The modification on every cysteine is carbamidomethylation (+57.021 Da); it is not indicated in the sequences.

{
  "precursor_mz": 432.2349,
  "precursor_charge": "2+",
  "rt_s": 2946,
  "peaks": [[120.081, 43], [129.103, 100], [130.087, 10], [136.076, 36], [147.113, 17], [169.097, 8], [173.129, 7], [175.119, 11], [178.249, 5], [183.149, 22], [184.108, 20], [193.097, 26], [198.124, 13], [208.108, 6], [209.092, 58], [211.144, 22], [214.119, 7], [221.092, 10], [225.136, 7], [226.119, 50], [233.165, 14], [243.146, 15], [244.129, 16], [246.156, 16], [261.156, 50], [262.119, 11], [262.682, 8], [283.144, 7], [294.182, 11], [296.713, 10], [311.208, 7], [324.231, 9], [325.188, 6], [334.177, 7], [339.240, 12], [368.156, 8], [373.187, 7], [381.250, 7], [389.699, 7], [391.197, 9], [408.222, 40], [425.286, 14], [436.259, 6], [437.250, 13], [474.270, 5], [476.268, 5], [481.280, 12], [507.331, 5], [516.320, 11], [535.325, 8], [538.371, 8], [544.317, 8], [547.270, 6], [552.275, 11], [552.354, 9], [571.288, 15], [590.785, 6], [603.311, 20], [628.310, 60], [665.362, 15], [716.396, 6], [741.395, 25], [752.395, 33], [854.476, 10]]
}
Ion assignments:
m/z 175.12: y1
m/z 246.16: y2
m/z 474.27: y4
m/z 603.31: y5
m/z 716.40: y6
m/z 233.17: a2
m/z 120.08: imm. F
Best match: FLELDAR
ID confidence: likely
Not ruled out: none
Neutral mass: 862.455 Da

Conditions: Sample origin: Moorella thermoacetica ATCC 39073. Recorded for this sample: strain: ATCC 39073. Digested with trypsin. Spectra were recorded on Orbitrap Fusion Lumos using HCD fragmentation.